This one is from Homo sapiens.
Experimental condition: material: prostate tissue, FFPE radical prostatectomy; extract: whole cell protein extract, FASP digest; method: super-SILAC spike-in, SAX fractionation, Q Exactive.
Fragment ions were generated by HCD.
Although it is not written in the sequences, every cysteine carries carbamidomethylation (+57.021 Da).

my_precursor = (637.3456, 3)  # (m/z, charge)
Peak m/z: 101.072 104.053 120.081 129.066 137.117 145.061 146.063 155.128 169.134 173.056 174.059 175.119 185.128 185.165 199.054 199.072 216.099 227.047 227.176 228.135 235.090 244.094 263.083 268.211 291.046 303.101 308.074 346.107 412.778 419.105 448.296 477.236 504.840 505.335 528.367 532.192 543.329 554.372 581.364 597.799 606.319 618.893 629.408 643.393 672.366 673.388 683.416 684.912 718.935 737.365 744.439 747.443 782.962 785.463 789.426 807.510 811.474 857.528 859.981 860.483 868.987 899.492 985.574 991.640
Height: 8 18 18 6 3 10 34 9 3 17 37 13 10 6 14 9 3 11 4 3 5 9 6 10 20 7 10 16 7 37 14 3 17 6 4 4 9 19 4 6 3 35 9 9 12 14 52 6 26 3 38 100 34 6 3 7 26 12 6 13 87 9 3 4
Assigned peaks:
m/z 175.119: y1
m/z 412.778: y7++
m/z 448.296: y8++
m/z 504.840: y9++
m/z 554.372: y10++
m/z 618.893: y11++
m/z 683.416: y12++
m/z 718.935: y13++
m/z 747.443: y14++
m/z 782.962: y15++
m/z 811.474: y16++
m/z 868.987: y17++
m/z 174.059: b1
m/z 346.107: b3
m/z 991.640: y9-NH3
m/z 859.981: y17-H2O++
m/z 146.063: a1
m/z 101.072: GA-CO internal
m/z 129.066: GA internal
m/z 145.061: DG-CO internal
m/z 173.056: DG internal
m/z 185.128: LA internal
m/z 244.094: DGA internal
m/z 104.053: imm(M)
Best match: [Acetyl]-MDGAGAEEVLAPLRLAVR [99%]
Mods: acetylation on the N-terminus; Formula: C82H140N24O26S; Calculated monoisotopic mass: 1909.0091 Da; Precursor mass error: +3.1 ppm; Share of listed intensity explained: 62%; Cleavages seen: 12 of 17; Protein: Glycine--tRNA ligase (GARS1, P41250); Protein positions: 55-72; Protein's organism: Homo sapiens